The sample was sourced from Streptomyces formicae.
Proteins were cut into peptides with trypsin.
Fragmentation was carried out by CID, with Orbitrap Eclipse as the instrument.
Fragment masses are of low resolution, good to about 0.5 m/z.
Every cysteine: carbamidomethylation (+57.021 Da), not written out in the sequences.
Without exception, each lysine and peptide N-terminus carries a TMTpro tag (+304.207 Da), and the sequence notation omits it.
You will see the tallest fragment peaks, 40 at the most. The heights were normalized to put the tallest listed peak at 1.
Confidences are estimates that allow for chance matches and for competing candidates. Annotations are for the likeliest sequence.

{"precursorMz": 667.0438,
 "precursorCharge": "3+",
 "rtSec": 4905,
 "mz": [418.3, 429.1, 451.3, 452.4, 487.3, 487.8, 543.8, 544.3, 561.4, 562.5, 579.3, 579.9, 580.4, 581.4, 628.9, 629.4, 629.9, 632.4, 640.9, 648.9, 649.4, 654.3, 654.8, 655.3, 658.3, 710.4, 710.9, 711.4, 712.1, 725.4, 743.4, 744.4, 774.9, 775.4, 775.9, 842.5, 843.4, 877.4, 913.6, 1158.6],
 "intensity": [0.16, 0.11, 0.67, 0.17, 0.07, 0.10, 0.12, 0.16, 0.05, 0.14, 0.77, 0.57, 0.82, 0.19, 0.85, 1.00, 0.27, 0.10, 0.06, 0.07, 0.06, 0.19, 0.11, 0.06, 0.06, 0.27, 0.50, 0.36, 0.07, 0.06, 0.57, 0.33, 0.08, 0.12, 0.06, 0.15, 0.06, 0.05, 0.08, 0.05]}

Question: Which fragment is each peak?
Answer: y1 (451.3), y2 (580.4), y3 (743.4), y4 (842.5), y5 (913.6), y7^2 (562.5), b1 (418.3), b7^2 (543.8), b8^2 (579.3), b9^2 (628.9), b10^2 (710.4), b11^2 (775.4), y3-H2O (725.4), y1 13C (452.4), y2 13C (581.4), y3 13C (744.4), y4 13C (843.4)

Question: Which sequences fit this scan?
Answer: LPSCNPLAVYEK (confidence 0.99)

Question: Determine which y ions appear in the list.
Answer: y1, y2, y3, y4, y5 and y7.

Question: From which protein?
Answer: CDP-glycosylpolyol phosphate:glycosylpolyol glycosylpolyolphosphotransferase (KY5_3162c, A0A291Q8Q4), residues 371 to 382.

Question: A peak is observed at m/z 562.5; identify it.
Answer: The signal at m/z 562.5 is annotated y7^2: the last 7 residues (PLAVYEK), charge 2+.

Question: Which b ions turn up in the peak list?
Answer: b1, b7, b8, b9, b10 and b11.